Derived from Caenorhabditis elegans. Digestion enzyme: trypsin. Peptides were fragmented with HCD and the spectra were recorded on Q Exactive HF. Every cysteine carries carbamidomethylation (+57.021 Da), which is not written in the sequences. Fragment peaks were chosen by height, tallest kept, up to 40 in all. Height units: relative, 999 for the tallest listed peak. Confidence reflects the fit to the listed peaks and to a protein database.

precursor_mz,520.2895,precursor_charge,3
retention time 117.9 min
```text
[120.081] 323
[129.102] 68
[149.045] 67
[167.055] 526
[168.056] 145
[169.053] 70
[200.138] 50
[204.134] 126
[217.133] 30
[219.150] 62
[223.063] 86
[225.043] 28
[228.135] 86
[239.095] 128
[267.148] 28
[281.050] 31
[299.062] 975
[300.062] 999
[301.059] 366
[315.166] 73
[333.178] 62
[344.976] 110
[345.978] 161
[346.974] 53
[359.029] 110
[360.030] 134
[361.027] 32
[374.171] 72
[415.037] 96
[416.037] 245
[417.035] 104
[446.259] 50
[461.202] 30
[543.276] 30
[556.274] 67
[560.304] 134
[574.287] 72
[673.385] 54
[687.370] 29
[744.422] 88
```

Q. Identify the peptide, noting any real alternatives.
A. LPFESIQAINLEGK [high, 99%]

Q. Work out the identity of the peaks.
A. 204.134 y2; 333.178 y3; 446.259 y4; 560.304 y5; 673.385 y6; 744.422 y7; 574.287 b5; 687.370 b6; 129.102 y1-H2O; 315.166 y3-H2O; 543.276 y5-NH3; 556.274 b5-H2O; 120.081 imm. F